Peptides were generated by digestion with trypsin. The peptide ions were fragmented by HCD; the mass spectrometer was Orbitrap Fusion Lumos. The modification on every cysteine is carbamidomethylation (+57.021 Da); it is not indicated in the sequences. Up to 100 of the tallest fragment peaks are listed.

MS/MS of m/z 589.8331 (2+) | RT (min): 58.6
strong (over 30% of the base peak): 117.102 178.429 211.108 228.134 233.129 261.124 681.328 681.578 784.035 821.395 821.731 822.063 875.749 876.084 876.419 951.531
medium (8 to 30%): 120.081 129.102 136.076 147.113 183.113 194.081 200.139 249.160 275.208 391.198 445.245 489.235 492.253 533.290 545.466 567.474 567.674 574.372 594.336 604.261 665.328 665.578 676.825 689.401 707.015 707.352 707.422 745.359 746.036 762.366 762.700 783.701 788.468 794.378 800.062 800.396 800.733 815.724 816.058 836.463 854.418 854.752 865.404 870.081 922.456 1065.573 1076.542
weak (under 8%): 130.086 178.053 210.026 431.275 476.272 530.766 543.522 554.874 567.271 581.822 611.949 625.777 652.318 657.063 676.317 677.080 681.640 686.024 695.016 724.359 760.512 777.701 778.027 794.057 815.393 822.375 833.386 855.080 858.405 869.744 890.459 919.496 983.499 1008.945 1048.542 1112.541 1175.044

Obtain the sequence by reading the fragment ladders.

The precursor ion (m/z 589.8331, charge 2+) has a neutral mass of 1177.652 Da.

For the y series, read from the C-terminus and start from water plus a proton (19.018):
y1 147.113: +128.095 = K
y2 275.208: +128.095 = K
y4 574.372: +299.164 = possibly L/I + W
y5 689.401: +115.029 = D
y6 788.468: +99.067 = V
y7 951.531: +163.063 = Y
y8 1065.573: +114.042 = N
Remaining mass between the last y ion and MH+: 113.09 = L/I

b-ion ladder, read starting at the N-terminus, from a single proton (1.007):
b2 228.134: +227.127 = possibly A + R, or L/I + N, or Q + V
b3 391.198: +163.064 = Y

Putting the steps together: LNYVD[299.164]KK. This is not a full sequence. L stands for leucine or isoleucine, which have the same mass.

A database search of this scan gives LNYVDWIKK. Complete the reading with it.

299.164 = WI (calculated 299.163)
Total: 1177.650 Da calculated, 1177.652 Da from the precursor.

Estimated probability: 0.99
Peak annotations: 129.102 [y1-18]; 130.086 [y1-17]; 136.076 [Y immonium]; 147.113 [y1]; 200.139 [a2]; 211.108 [b2-17]; 228.134 [b2]; 275.208 [y2]; 391.198 [b3]; 476.272 [y7^2]; 533.290 [y8^2]; 574.372 [y4]; 689.401 [y5]; 788.468 [y6]; 951.531 [y7]; 1048.542 [y8-17]; 1065.573 [y8]